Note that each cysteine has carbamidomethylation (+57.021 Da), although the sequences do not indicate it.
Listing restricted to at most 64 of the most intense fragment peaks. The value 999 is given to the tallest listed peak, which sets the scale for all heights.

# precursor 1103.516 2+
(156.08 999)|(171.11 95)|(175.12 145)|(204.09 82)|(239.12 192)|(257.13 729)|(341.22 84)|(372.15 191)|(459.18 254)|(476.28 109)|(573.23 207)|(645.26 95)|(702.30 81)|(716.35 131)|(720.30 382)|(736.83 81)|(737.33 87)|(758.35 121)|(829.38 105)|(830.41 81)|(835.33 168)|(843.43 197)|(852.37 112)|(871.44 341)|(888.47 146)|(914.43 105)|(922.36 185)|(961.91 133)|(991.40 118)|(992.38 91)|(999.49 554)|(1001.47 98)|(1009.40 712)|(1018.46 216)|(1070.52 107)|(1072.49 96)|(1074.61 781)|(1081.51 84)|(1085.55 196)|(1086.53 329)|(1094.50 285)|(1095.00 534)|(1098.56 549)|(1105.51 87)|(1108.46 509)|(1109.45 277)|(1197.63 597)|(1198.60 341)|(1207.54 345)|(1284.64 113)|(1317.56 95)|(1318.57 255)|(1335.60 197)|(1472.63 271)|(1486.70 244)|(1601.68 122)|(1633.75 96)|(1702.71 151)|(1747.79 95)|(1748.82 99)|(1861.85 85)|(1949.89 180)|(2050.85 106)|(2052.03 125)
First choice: GILGYTEHQVVSSDFNSDTH (99%)
Elemental formula: C95H140N26O35
Intensity explained: 71%
Backbone bonds with an ion: 18 of 19
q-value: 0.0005
Source protein: Glyceraldehyde-3-phosphate dehydrogenase (GAPDH, P04406)
Protein positions: 272-291
Organism: Homo sapiens
Measured neutral mass: 2205.017 Da
Annotated peaks:
m/z 156.08: y1
m/z 257.13: y2
m/z 1009.40: y9
m/z 1197.63: b11
m/z 999.49: b9
m/z 1098.56: b10
m/z 1095.00: p-NH3++
m/z 1108.46: y10
m/z 720.30: y6
m/z 1207.54: y11
m/z 871.44: b8
m/z 1094.50: p-H2O++
m/z 1472.63: y13
m/z 1318.57: y12-NH3
m/z 459.18: y4
m/z 1486.70: b14
m/z 1018.46: y18++
m/z 573.23: y5
m/z 843.43: a8
m/z 1335.60: y12
m/z 239.12: y2-H2O
m/z 372.15: y3
m/z 922.36: y8
m/z 1949.89: b18
m/z 835.33: y7
m/z 1702.71: y15
m/z 961.91: y17++
m/z 716.35: b7-H2O
m/z 1601.68: y14
m/z 1284.64: b12
m/z 1633.75: b15
m/z 1317.56: y12-H2O
m/z 171.11: b2
m/z 737.33: y13++ isotope
m/z 1081.51: b10-NH3
m/z 341.22: b4
m/z 736.83: y13++

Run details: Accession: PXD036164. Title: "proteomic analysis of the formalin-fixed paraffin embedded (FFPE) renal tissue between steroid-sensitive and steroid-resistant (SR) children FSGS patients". The sample was taken from Homo sapiens. Sample conditions: material: kidney biopsy, formalin-fixed paraffin-embedded; clinical group: focal segmental glomerulosclerosis (children). Proteins were digested with trypsin. For these measurements the instrument was Q Exactive HF and fragmentation was done by HCD.